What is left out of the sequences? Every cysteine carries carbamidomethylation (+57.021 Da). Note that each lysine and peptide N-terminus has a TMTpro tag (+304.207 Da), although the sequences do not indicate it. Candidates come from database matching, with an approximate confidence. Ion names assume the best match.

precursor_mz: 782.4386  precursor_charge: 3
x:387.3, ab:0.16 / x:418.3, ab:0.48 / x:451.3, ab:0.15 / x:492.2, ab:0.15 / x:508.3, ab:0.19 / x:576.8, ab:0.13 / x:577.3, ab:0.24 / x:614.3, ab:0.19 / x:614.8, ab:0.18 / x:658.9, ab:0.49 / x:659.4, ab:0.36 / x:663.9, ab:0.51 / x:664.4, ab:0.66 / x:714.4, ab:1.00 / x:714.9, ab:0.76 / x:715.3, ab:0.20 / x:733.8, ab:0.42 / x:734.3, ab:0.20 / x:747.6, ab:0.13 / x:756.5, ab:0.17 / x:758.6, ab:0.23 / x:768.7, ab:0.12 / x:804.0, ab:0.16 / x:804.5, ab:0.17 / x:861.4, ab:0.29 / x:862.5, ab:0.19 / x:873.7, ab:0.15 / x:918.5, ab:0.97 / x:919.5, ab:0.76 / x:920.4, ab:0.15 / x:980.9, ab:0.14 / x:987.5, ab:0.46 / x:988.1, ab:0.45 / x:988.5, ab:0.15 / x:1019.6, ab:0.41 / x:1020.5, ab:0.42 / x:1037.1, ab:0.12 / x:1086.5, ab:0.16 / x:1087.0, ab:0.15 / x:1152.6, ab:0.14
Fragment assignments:
387.3 → y3
418.3 → b1
614.3 → b9(2+)
663.9 → b10(2+)
714.4 → b11(2+)
756.5 → a5
861.4 → y7
862.5 → y7 isotope
918.5 → y8
1019.6 → y9
1086.5 → b18(2+)
Putative peptide: IPGVIQAEDVTGPYDVIVR
Probability: 90%
Modified residues: only the fixed ones
Chemical formula: C100[13C]7H174N24[15N]2O32
Calculated monoisotopic mass: 2344.2963 Da
Error: -1.0 ppm
Explained intensity: 36%
Bonds covered: 7 of 18
Observed mass: 2344.294 Da
Order not fixed by the main ion series: P2-D9, P13-V16, I17-V18

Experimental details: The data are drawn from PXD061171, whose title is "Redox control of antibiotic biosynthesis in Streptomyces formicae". Sample origin: Streptomyces formicae. Recorded for this sample: material: whole-cell biomass; medium: SFM agar; time: 5 days growth. Cleaved with trypsin. Instrument: Orbitrap Eclipse; fragmentation: CID. The fragment scans are low resolution (about ±0.5 m/z).